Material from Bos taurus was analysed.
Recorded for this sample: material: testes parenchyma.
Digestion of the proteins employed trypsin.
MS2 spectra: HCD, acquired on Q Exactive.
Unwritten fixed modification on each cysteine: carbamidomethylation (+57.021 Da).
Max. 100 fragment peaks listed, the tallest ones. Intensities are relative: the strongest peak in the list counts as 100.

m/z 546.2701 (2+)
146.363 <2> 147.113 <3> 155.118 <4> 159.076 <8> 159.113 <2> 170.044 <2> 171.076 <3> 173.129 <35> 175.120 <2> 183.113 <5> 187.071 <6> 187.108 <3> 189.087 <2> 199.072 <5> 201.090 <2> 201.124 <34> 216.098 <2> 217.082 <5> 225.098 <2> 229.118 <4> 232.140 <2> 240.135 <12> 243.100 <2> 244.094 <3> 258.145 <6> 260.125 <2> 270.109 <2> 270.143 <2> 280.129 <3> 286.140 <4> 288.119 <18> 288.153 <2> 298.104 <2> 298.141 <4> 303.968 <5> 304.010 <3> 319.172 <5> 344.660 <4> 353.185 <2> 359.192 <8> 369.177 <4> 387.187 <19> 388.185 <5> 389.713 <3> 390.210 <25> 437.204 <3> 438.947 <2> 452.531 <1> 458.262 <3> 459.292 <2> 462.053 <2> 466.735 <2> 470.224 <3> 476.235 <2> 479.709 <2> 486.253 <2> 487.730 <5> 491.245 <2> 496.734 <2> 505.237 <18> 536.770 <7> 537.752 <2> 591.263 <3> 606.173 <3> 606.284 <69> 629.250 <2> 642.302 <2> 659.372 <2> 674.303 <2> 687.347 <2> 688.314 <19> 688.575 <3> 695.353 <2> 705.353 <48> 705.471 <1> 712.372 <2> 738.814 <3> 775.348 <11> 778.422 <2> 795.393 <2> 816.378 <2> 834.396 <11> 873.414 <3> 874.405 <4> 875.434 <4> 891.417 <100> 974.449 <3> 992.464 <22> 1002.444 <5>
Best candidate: VTGEVTDASGR
Conf.: high, 99%
Close rivals: n/a
Formula: C43H74N14O19
Monoisotopic mass: 1090.5255 Da
Backbone bonds with an ion: 10 of 10
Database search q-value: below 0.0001
Source protein: Oxysterol-binding protein (OSBP, E1BPW1)
Position in protein: 628-638
Protein's organism: Bos taurus
Precursor neutral mass: 1090.526 Da
Annotated peaks: 159.076 = int(TG); 173.129 = a2+; 175.120 = y1+; 183.113 = b2-H2O+; 187.071 = int(GE); 189.087 = int(TD-CO); 199.072 = int(TD-H2O); 201.124 = b2+; 216.098 = int(ASG); 217.082 = int(TD); 229.118 = int(EV); 232.140 = y2+; 240.135 = b3-H2O+; 258.145 = b3+; 270.109 = int(TGE-H2O); 286.140 = int(GEV); 288.119 = int(TGE); 319.172 = y3+; 359.192 = a4+; 369.177 = b4-H2O+; 387.187 = b4+; 390.210 = y4+; 437.204 = y9-H2O++; 458.262 = a5+; 486.253 = b5+; 487.730 = y10-H2O++; 496.734 = y10++; 505.237 = y5+; 537.752 = prec-NH3++; 606.284 = y6+; 687.347 = y7-H2O+; 705.353 = y7+; 816.378 = y8-H2O+; 834.396 = y8+; 873.414 = y9-H2O+; 891.417 = y9+; 974.449 = y10-H2O+; 992.464 = y10+